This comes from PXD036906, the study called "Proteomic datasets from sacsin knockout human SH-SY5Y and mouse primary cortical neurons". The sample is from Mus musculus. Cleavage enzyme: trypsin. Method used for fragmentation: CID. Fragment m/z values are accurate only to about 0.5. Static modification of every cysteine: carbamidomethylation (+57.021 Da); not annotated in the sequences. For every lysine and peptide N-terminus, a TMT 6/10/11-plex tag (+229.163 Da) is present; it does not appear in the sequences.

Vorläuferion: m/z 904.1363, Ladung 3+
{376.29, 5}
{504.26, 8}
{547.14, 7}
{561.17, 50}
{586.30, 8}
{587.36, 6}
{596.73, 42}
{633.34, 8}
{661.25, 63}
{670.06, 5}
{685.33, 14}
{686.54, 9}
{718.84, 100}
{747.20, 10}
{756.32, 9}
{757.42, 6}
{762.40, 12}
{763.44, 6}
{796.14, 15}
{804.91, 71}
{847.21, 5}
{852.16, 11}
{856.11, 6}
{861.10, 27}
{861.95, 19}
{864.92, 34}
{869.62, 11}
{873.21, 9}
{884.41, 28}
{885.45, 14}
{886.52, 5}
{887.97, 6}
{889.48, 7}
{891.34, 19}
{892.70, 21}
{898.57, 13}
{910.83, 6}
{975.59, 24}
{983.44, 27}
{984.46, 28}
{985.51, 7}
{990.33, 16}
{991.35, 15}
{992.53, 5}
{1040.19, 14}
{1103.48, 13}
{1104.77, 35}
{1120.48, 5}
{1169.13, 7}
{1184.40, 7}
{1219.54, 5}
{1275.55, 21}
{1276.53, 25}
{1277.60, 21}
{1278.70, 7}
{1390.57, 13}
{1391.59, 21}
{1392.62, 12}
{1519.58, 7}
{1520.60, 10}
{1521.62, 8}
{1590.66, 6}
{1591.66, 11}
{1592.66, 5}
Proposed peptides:
  DLGAVAQVHAEN(+0.98)GDIVEEEQK (0.90)
PTMs: deamidation on N12 | Formula: C110[13C]8H190N28[15N]2O42 | Mass error: +0.3 ppm | Matched intensity: 50% | Backbone bonds with an ion: 17 of 20 | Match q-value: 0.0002 | Protein: Dihydropyrimidinase-related protein 4 (Dpysl4, O35098) | Position in protein: 190-210
Annotated peaks:
m/z 376.29: y1
m/z 504.26: y2
m/z 561.17: b9++
m/z 586.30: b4
m/z 596.73: b10++
m/z 633.34: y3
m/z 661.25: b11++
m/z 685.33: b5
m/z 718.84: b12++
m/z 747.20: b13++
m/z 756.32: b6
m/z 762.40: y4
m/z 763.44: y4 13C
m/z 861.10: b15++
m/z 884.41: b7
m/z 885.45: b7 13C
m/z 891.34: y5
m/z 910.83: b16++
m/z 983.44: b8
m/z 990.33: y6
m/z 1103.48: y7
m/z 1120.48: b9
m/z 1275.55: y9
m/z 1390.57: y10
m/z 1519.58: y11
m/z 1590.66: y12